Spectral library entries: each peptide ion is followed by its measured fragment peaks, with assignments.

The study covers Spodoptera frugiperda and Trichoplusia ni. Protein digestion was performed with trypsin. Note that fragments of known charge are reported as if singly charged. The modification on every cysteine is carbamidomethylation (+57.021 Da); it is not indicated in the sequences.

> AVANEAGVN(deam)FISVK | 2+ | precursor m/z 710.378
120.080  121 (immonium F), 130.087  126 (y1-NH3), 143.118  720 (a2), 147.112  214 (y1), 156.579  112, 171.113  609 (b2), 173.695  150, 182.263  126
199.180  562, 203.931  150, 224.787  127, 227.175  248, 232.003  141, 233.167  182, 244.092  143 (int. NE), 333.217  181 (y3)
341.151  181, 369.137  192, 644.302  160, 665.693  170, 708.394  245 (y6), 864.487  590 (y8), 931.449  542, 935.518  1000 (y9)
1064.553  233 (y10), 1192.601  247, 1418.726  372
ID confidence: 0.95

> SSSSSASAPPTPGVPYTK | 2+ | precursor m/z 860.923
147.076  10 (a2), 157.061  11 (b2-H2O), 175.071  31 (b2), 226.082  17, 228.098  33, 244.093  57 (b3-H2O), 248.160  40 (y2), 256.146  14
284.139  73, 296.159  41 (int. PPT), 297.120  35, 299.136  11, 315.131  37, 331.126  19 (b4-H2O), 333.194  12, 339.129  13
367.122  12, 382.137  12, 384.152  42, 400.146  14, 402.162  32, 411.226  29 (y3), 430.246  255, 448.033  11
450.233  14 (int. PPTPG), 453.175  35, 455.191  20, 471.183  66, 508.277  281 (y4), 510.259  14, 521.309  67, 524.205  12
528.791  39 (y10++), 531.295  66, 540.204  17, 542.226  12, 549.304  177 (int. PPTPGV), 558.217  39, 576.218  14, 611.250  14
629.255  42, 647.270  19 (b8-H2O), 761.420  267 (y7), 797.487  12, 842.447  48, 928.488  14, 959.521  63 (y9), 1038.570  29 (y10-H2O)
1056.573  1000 (y10), 1087.646  11, 1127.603  63 (y11), 1214.635  60 (y12), 1285.685  19 (y13)
ID confidence: 0.99